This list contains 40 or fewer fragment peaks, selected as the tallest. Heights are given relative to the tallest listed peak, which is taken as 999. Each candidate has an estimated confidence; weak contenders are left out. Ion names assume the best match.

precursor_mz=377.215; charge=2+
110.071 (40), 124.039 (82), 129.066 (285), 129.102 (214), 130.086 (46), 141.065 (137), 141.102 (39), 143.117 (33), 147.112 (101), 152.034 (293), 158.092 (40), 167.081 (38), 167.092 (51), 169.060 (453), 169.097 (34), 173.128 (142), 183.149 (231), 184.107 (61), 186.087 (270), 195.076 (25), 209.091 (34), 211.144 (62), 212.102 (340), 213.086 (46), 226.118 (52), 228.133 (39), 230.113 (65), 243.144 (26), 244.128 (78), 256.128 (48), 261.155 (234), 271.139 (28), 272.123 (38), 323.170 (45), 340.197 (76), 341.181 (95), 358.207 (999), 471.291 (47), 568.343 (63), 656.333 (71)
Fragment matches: 147.11 y1; 261.16 y2; 358.21 y3; 471.29 y4; 568.34 y5; 186.09 b2; 129.10 y1-H2O; 130.09 y1-NH3; 243.14 y2-H2O; 244.13 y2-NH3; 340.20 y3-H2O; 341.18 y3-NH3; 169.06 b2-NH3; 158.09 a2; 183.15 internal PI-CO; 184.11 internal PN-CO; 211.14 internal PI; 212.10 internal PN; 226.12 internal QP
Sequence: GQPIPNK, confident, 99%
Mods: none
Molecular formula: C33H56N10O10
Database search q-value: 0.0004
Stretches of unproven order: G1-Q2

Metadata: The sample was taken from Rattus norvegicus. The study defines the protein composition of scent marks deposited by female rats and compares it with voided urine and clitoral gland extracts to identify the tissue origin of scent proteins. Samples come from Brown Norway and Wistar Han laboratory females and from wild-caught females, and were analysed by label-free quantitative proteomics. The sample: method: nanoLC-MS/MS, data-dependent acquisition, label-free. The peptides come from proteins digested with trypsin.